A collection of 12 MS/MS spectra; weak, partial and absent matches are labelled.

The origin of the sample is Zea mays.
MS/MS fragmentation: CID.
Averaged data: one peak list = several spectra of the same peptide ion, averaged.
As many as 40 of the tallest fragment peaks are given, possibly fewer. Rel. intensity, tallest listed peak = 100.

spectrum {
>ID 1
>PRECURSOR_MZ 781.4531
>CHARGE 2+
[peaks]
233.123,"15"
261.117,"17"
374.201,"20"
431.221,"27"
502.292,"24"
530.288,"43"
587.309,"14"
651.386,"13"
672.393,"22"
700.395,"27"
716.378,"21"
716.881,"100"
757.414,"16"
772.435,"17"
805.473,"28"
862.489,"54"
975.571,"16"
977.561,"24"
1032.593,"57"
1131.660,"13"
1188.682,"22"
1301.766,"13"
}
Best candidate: PYLGVGLGPLSFLTK, 99%
Elemental formula: C76H120N16O19
Intensity explained: 76%
Peaks accounted for:
  233.12 a(2)
  261.12 b(2)
  374.20 b(3)
  431.22 b(4)
  502.29 a(5)
  530.29 b(5)
  587.31 b(6)
  651.39 y(13)++
  672.39 a(7)
  700.40 b(7)
  757.41 b(8)
  772.44 precursor-H2O++
  805.47 y(7)
  862.49 y(8)
  975.57 y(9)
  1032.59 y(10)
  1131.66 y(11)
  1188.68 y(12)
  1301.77 y(13)

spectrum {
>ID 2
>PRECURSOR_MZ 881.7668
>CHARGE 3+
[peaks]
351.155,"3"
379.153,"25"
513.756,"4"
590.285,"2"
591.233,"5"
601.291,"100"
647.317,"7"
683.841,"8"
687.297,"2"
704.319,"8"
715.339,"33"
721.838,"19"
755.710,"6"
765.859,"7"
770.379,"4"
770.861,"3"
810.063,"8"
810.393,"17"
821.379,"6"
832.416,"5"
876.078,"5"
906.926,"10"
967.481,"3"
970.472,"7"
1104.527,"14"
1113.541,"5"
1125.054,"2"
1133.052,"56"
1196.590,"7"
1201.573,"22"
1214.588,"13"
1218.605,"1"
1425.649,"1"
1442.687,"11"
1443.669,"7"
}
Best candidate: TNYPDLKPPSTPMPPSVESEVETK, 90%
Elemental formula: C116H183N27O41S
Intensity explained: 94%
Peaks accounted for:
  351.16 a(3)
  379.15 b(3)
  513.76 b(9)++
  591.23 b(5)
  601.29 y(11)++
  647.32 b(12)-H2O++
  687.30 b(6)-NH3
  704.32 b(6)
  715.34 y(13)++
  721.84 b(13)++
  755.71 y(21)+++
  765.86 y(14)++
  770.38 b(14)++
  810.06 y(22)+++
  810.39 b(15)-NH3++
  821.38 y(7)
  832.42 b(7)
  876.08 precursor-NH3+++
  970.47 y(18)++
  1104.53 y(10)
  1113.54 b(10)
  1133.05 y(21)++
  1196.59 b(11)-H2O
  1201.57 y(11)
  1214.59 b(11)
  1425.65 b(13)-NH3
  1442.69 b(13)
  1443.67 b(13) 13C

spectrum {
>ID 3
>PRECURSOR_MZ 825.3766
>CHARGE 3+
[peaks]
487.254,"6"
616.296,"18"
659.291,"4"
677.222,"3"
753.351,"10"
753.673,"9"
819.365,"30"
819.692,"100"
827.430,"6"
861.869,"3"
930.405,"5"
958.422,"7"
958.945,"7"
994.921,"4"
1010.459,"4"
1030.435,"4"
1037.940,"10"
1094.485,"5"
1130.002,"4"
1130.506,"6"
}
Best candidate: QSALC(cam)DTHYQIFEQHEAPGSR, 90%
Elemental formula: C105H156N32O36S
Intensity explained: 84%
Peaks accounted for:
  487.25 y(5)
  616.30 y(6)
  659.29 b(11)++
  753.35 y(7)
  753.67 y(19)+++
  819.37 precursor-H2O+++
  819.69 precursor-NH3+++
  1010.46 y(9)
  1037.94 y(17)++
  1094.49 y(18)++
  1130.00 y(19)++
  1130.51 y(19)++ 13C

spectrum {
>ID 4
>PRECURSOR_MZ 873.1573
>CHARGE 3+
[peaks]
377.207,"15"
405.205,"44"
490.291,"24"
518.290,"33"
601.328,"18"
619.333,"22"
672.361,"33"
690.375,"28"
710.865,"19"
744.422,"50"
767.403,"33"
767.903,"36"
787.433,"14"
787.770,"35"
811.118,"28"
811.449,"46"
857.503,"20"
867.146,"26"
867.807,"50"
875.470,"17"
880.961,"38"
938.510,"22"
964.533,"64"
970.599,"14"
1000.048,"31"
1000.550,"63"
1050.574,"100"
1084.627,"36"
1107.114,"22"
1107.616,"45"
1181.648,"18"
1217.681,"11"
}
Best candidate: SVAFLTAPERPNHINLITAGLLNR, 90%
Elemental formula: C117H193N35O33
Intensity explained: 86%
Peaks accounted for:
  377.21 a(4)
  405.21 b(4)
  490.29 a(5)
  518.29 b(5)
  601.33 b(6)-H2O
  619.33 b(6)
  672.36 b(7)-H2O
  690.38 b(7)
  710.87 b(13)++
  744.42 y(7)
  767.40 b(14)++
  767.90 b(14)++ 13C
  787.43 b(8)
  811.12 y(22)+++
  811.45 y(22)+++ 13C
  857.50 y(8)
  867.15 precursor-H2O+++
  880.96 b(16)++
  964.53 y(17)++
  970.60 y(9)
  1000.05 y(18)++
  1000.55 y(18)++ 13C
  1050.57 y(19)++
  1084.63 y(10)
  1107.11 y(20)++
  1107.62 y(20)++ 13C

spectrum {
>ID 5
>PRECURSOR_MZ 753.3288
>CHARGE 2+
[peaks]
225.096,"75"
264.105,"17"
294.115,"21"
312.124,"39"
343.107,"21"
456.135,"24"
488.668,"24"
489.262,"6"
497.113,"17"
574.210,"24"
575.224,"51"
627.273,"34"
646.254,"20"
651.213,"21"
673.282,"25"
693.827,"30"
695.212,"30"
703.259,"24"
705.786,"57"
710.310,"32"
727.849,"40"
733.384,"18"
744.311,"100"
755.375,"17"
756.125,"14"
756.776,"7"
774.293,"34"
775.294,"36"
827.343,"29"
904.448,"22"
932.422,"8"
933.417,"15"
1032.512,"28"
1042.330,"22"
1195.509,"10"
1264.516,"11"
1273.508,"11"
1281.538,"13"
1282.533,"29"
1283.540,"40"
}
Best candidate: SHSFDEAEAAENAK, 90%
Elemental formula: C62H92N18O26
Intensity explained: 32%
Peaks accounted for:
  225.10 b(2)
  294.12 b(3)-H2O
  312.12 b(3)
  574.21 b(5)
  703.26 b(6)
  744.31 precursor-H2O++
  774.29 b(7)
  932.42 y(9)
  1264.52 y(12)-NH3
  1281.54 y(12)

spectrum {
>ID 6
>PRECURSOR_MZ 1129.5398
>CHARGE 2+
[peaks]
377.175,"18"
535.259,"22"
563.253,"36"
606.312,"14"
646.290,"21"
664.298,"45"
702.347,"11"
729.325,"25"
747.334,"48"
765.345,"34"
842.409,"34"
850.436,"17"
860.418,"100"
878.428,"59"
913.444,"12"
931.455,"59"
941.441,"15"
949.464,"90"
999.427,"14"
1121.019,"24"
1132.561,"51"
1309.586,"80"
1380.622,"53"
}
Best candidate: SAAFWTTIAPNVDDYSSSVAR, 90%
Elemental formula: C100H148N26O34
Intensity explained: 85%
Peaks accounted for:
  377.18 b(4)
  535.26 a(5)
  563.25 b(5)
  606.31 y(6)
  646.29 b(6)-H2O
  664.30 b(6)
  747.33 b(7)-H2O
  765.35 b(7)
  850.44 a(8)
  860.42 b(8)-H2O
  878.43 b(8)
  931.46 b(9)-H2O
  941.44 y(17)++
  949.46 b(9)
  999.43 y(9)
  1121.02 precursor-NH3++
  1309.59 y(12)
  1380.62 y(13)

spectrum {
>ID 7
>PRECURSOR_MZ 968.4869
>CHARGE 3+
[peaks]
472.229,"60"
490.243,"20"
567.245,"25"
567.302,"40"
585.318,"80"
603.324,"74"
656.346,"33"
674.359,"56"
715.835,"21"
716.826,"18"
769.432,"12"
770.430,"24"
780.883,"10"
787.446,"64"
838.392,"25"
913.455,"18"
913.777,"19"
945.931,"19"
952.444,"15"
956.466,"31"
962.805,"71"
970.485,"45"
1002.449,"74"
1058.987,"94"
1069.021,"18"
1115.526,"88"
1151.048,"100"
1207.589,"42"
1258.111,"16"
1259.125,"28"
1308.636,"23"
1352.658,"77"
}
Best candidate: SLSTTLAIINTDDKPFSFNSALHTYF, 90%
Elemental formula: C133H199N31O42
Intensity explained: 74%
Peaks accounted for:
  472.23 b(5)-H2O
  490.24 b(5)
  567.25 y(4)
  585.32 b(6)-H2O
  603.32 b(6)
  656.35 b(7)-H2O
  674.36 b(7)
  715.84 y(12)++
  769.43 b(8)-H2O
  787.45 b(8)
  838.39 y(7)
  952.44 y(8)
  962.81 precursor-NH3+++
  1002.45 y(17)++
  1058.99 y(18)++
  1115.53 y(19)++
  1151.05 y(20)++
  1207.59 y(21)++
  1258.11 y(22)++
  1308.64 y(23)++

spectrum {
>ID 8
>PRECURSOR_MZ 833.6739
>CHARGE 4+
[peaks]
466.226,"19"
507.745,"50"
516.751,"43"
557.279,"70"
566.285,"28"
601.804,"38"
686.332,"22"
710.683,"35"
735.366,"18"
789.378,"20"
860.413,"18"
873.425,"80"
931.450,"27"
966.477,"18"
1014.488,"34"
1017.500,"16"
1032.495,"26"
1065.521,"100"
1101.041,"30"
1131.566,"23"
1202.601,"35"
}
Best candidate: RPPPPEDAATVAPTSVPSSAASAIDFLTLC(cam)HR, 90%
Elemental formula: C145H231N41O47S
Intensity explained: 98%
Peaks accounted for:
  466.23 b(9)++
  507.75 b(10)-H2O++
  516.75 b(10)++
  557.28 b(11)-H2O++
  566.29 b(11)++
  601.80 b(12)++
  686.33 y(5)
  710.68 y(20)+++
  735.37 b(15)-H2O++
  789.38 b(7)
  860.41 b(8)
  873.43 y(16)++
  931.45 b(9)
  966.48 y(18)++
  1014.49 b(10)-H2O
  1032.50 b(10)
  1065.52 y(20)++
  1101.04 y(21)++
  1131.57 b(11)
  1202.60 b(12)

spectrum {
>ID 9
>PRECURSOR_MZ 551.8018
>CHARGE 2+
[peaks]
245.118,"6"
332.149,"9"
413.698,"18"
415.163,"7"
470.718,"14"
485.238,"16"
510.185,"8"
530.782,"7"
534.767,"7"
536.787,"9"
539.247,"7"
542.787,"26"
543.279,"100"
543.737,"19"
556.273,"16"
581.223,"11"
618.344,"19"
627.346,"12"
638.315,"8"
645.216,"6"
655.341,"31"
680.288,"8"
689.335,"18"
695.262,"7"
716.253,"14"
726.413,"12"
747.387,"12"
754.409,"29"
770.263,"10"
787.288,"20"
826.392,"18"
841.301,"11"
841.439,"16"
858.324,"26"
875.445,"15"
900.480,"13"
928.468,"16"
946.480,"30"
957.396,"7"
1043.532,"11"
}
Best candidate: RAQEAVVSSR, 99%
Elemental formula: C44H79N17O16
Intensity explained: 61%
Taxon: Zea mays
Peaks accounted for:
  245.12 y(2)-NH3
  332.15 y(3)-NH3
  485.24 b(4)
  539.25 b(5)-NH3
  542.79 precursor-H2O++
  543.28 precursor-NH3++
  556.27 b(5)
  618.34 y(6)
  627.35 a(6)
  638.32 b(6)-NH3
  655.34 b(6)
  726.41 a(7)
  747.39 y(7)
  754.41 b(7)
  841.44 b(8)
  875.45 y(8)
  900.48 a(9)
  928.47 b(9)
  946.48 y(9)

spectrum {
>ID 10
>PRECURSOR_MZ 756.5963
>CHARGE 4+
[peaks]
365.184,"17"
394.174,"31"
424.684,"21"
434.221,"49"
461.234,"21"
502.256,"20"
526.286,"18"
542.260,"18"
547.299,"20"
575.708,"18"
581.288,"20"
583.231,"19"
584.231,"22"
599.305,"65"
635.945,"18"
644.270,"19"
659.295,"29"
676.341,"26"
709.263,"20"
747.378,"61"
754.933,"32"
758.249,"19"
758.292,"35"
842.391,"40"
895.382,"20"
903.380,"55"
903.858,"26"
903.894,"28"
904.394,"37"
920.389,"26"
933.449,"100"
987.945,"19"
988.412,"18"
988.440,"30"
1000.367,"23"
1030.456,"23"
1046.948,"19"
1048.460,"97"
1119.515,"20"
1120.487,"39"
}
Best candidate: TKTETDGDAMDVDKPSNVADGEAELGTEK, 90%
Elemental formula: C122H199N33O54S
Intensity explained: 51%
Peaks accounted for:
  365.18 y(7)-H2O++
  424.68 b(8)++
  434.22 y(4)
  547.30 y(5)
  583.23 b(11)++
  659.30 b(19)+++
  676.34 y(6)
  747.38 y(7)
  903.38 b(17)++
  903.89 b(17)++ 13C
  904.39 b(17)++ 13C2
  933.45 y(9)
  988.44 b(19)++
  1030.46 y(10)-H2O
  1048.46 y(10)
  1119.52 y(11)

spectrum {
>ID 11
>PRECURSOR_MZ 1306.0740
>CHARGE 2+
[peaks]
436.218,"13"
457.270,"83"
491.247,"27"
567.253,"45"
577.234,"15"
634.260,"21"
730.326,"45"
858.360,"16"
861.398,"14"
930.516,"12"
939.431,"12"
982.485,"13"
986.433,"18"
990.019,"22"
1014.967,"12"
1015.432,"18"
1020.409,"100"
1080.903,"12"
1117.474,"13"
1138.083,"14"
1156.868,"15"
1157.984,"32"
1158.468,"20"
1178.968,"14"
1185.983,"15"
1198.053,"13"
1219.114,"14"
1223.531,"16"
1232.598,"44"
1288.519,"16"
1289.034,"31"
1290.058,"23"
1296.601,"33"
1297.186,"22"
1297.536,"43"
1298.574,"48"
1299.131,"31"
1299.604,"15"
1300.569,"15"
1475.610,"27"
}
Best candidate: QIGPGMYQQMTEQVC(cam)DQC(cam)PNVK, 60%; alternatively none of these, 40%
Peaks accounted for:
  436.22 b(5)-NH3
  457.27 y(4)
  567.25 b(6)-NH3
  730.33 b(7)-NH3
  858.36 b(8)-NH3
  986.43 b(9)-NH3
  1020.41 y(8)
  1117.47 b(10)-NH3
  1297.54 precursor-NH3++
  1475.61 b(13)-NH3

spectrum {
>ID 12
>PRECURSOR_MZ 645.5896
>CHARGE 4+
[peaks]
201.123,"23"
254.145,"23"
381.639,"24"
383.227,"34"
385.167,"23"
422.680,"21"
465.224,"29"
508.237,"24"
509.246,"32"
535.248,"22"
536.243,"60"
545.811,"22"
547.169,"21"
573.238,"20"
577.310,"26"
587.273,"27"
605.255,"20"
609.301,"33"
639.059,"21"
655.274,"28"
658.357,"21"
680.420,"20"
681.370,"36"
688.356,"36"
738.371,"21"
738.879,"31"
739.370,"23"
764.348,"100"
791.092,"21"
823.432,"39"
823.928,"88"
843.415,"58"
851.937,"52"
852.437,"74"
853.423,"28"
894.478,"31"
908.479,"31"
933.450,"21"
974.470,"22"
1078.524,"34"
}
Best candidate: PYGAFIDIGGINGLLHVSQISHDR, 90%
Elemental formula: C116H179N33O34
Intensity explained: 42%
Peaks accounted for:
  536.24 b(5)
  609.30 y(5)-H2O
  738.37 y(13)++
  738.88 y(13)++ 13C
  739.37 y(13)++ 13C2
  764.35 b(7)
  823.43 y(15)++
  843.42 y(16)-NH3++
  851.94 y(16)++
  852.44 y(16)++ 13C
  908.48 y(17)++
  1078.52 y(9)